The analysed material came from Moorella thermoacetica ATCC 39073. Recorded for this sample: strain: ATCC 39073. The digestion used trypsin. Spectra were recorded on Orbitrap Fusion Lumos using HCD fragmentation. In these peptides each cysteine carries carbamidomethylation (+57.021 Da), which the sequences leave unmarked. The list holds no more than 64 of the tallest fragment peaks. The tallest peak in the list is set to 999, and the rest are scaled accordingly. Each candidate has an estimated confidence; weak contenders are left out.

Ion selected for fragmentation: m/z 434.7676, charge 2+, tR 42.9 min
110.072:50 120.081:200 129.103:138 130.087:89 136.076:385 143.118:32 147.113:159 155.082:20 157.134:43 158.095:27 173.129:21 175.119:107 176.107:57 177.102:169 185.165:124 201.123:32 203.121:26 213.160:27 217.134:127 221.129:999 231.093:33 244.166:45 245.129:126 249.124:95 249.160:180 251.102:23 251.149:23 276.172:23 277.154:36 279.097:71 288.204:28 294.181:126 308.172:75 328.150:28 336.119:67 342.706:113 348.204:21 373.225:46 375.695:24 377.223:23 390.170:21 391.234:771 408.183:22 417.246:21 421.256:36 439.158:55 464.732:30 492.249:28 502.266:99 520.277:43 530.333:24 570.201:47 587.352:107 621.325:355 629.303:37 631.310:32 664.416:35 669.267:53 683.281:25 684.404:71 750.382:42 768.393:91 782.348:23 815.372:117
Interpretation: LAPGLELR [90%]
Formula: C39H69N11O11
Calculated monoisotopic mass: 867.5178 Da
Matched intensity: 11%
Bonds covered: 6 of 7
Taxon: Moorella thermoacetica
Order not fixed by the main ion series: L1-A2
Assigned peaks: 157.134 is a2 | 158.095 is y1-NH3 | 175.119 is y1 | 288.204 is y2 | 294.181 is y5++ | 342.706 is y6++ | 417.246 is y3 | 530.333 is y4 | 587.352 is y5 | 684.404 is y6
Likely interfering peptide: TFTEPFK (2+), giving 147.113 is y1 | 249.124 is b2 | 391.234 is y3 | 520.277 is y4 | 621.325 is y5 | 768.393 is y6